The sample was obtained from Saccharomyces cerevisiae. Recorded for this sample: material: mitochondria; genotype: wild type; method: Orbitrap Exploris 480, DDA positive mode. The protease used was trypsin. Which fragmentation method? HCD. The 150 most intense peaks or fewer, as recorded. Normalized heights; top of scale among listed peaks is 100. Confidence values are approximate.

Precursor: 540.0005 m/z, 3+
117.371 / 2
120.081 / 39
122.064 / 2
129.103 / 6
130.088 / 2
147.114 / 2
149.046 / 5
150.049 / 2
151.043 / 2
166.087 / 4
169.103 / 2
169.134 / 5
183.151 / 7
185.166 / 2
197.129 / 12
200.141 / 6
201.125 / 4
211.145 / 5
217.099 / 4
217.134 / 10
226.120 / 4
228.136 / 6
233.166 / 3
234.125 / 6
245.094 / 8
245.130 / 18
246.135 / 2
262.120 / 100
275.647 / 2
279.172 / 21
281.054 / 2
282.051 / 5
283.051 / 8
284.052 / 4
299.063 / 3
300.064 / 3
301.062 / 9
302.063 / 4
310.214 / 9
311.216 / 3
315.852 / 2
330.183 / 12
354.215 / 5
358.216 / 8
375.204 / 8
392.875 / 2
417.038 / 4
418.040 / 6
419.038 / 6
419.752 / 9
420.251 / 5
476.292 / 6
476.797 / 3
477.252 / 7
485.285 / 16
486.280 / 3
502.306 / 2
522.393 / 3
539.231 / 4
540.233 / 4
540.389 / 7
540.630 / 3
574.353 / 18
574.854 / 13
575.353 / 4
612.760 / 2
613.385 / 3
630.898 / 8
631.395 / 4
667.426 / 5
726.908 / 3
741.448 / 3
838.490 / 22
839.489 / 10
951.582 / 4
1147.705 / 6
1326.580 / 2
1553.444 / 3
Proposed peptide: IPFLPVLPQKPGGVR
How sure: confident
Molecular formula: C78H128N20O17 | Precursor mass error: +1.9 ppm | Share of listed intensity explained: 38% | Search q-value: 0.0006 | Protein match: Succinate dehydrogenase [ubiquinone] cytochrome b small subunit, mitochondrial (SDH4, P37298) | Taxon: Saccharomyces cerevisiae | Measured neutral mass: 1616.980 Da | Specificity: one end was not made by the enzyme
Fragment assignments: 120.081 = imm. F, 183.151 = a2+, 211.145 = b2+, 310.214 = int(LPV), 311.216 = int(LPV) isotope, 354.215 = int(PQK), 358.216 = b3+, 419.752 = y8++, 420.251 = y8++ isotope, 476.292 = y9++, 476.797 = y9++ isotope, 485.285 = y5+, 502.306 = y14+++, 574.353 = y11++, 574.854 = y11++ isotope, 575.353 = y11++ 2nd isotope, 613.385 = y6+, 630.898 = y12++, 631.395 = y12++ isotope, 667.426 = b6+, 741.448 = y7+, 838.490 = y8+, 839.489 = y8+ isotope, 951.582 = y9+, 1147.705 = y11+